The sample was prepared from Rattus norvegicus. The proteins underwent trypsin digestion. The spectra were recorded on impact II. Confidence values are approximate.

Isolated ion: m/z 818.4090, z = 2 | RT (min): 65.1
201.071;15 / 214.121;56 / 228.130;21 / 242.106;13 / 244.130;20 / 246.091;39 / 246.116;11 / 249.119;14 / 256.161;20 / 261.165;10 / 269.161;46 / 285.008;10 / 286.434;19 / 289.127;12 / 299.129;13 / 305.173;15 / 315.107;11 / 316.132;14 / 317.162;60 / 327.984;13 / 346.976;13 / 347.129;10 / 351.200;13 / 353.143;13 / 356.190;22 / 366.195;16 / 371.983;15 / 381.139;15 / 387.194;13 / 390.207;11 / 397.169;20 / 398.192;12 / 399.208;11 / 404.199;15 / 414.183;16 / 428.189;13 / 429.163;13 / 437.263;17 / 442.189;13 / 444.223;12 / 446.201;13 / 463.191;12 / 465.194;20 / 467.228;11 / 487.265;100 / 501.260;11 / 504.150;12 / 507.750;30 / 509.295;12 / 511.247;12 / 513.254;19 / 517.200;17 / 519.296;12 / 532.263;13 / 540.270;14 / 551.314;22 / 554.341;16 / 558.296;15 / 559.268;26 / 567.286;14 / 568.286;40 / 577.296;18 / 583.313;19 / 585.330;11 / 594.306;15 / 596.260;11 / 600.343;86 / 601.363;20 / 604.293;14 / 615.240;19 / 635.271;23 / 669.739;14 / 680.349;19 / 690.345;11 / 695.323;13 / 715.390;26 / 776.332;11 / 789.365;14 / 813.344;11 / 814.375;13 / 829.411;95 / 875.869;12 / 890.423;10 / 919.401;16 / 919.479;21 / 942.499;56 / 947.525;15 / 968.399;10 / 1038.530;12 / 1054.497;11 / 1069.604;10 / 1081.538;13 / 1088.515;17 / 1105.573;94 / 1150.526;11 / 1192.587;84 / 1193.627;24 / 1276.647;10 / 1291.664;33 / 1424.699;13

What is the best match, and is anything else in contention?
1. VGGMVSYLNDLPSQR, 99%

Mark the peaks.
214.121 b3, 246.091 int. GGM, 390.207 y3, 444.223 b5, 487.265 y4, 513.254 b6-H2O, 583.313 y5-NH3, 600.343 y5, 829.411 y7, 942.499 y8, 1105.573 y9, 1192.587 y10, 1291.664 y11

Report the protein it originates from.
Peroxisomal acyl-coenzyme A oxidase 1 (Acox1, P07872), residues 448 to 462.